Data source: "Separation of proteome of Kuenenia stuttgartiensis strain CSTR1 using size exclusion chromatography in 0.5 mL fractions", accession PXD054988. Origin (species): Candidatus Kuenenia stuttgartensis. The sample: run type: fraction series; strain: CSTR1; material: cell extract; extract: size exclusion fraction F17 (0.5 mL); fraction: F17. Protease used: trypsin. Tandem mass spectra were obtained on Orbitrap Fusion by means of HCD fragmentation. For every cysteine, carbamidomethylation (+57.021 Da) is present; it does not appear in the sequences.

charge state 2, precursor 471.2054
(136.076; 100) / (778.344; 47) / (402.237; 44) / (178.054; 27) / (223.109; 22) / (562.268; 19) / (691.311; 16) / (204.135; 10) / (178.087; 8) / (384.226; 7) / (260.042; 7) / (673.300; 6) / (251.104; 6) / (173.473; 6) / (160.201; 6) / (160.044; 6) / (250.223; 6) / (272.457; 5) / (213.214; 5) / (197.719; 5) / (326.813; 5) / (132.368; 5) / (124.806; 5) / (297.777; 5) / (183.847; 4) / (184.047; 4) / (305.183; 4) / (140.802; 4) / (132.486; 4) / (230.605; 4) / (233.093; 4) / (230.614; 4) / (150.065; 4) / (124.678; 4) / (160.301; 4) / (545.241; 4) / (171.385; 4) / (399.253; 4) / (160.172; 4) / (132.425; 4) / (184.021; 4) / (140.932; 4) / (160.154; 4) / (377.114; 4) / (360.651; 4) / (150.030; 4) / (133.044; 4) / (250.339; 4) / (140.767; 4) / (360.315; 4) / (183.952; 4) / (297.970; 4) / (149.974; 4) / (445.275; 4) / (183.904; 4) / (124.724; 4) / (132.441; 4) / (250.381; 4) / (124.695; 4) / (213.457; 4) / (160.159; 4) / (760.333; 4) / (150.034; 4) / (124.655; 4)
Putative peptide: YSECPTGK
Probability correct: 99%
Theoretical neutral mass: 940.3960 Da | Explained intensity: 56% | Cleavages seen: 6 of 7 | Observed mass: 940.396 Da | Residues the ladder does not order: G7-K8
Peak annotations:
(136.076; 100) = Y immonium / (778.344; 47) = y(7) / (402.237; 44) = y(4) / (178.054; 27) = ? / (223.109; 22) = a(2) / (562.268; 19) = y(5) / (691.311; 16) = y(6) / (204.135; 10) = y(2) / (178.087; 8) = ? / (384.226; 7) = y(4)-H2O / (260.042; 7) = ? / (673.300; 6) = y(6)-H2O / (251.104; 6) = b(2) / (173.473; 6) = ? / (160.201; 6) = ? / (160.044; 6) = ? / (250.223; 6) = ? / (272.457; 5) = ? / (213.214; 5) = ? / (197.719; 5) = ? / (326.813; 5) = ? / (132.368; 5) = ? / (124.806; 5) = ? / (297.777; 5) = ? / (183.847; 4) = ? / (184.047; 4) = ? / (305.183; 4) = y(3) / (140.802; 4) = ? / (132.486; 4) = ? / (230.605; 4) = ? / (233.093; 4) = b(2)-H2O / (230.614; 4) = ? / (150.065; 4) = ? / (124.678; 4) = ? / (160.301; 4) = ? / (545.241; 4) = y(5)-NH3 / (171.385; 4) = ? / (399.253; 4) = ? / (160.172; 4) = ? / (132.425; 4) = ? / (184.021; 4) = ? / (140.932; 4) = ? / (160.154; 4) = ? / (377.114; 4) = int(SEC) / (360.651; 4) = ? / (150.030; 4) = ? / (133.044; 4) = C(cam) immonium / (250.339; 4) = ? / (140.767; 4) = ? / (360.315; 4) = ? / (183.952; 4) = ? / (297.970; 4) = ? / (149.974; 4) = ? / (445.275; 4) = ? / (183.904; 4) = ? / (124.724; 4) = ? / (132.441; 4) = ? / (250.381; 4) = ? / (124.695; 4) = ? / (213.457; 4) = ? / (160.159; 4) = ? / (760.333; 4) = y(7)-H2O / (150.034; 4) = ? / (124.655; 4) = ?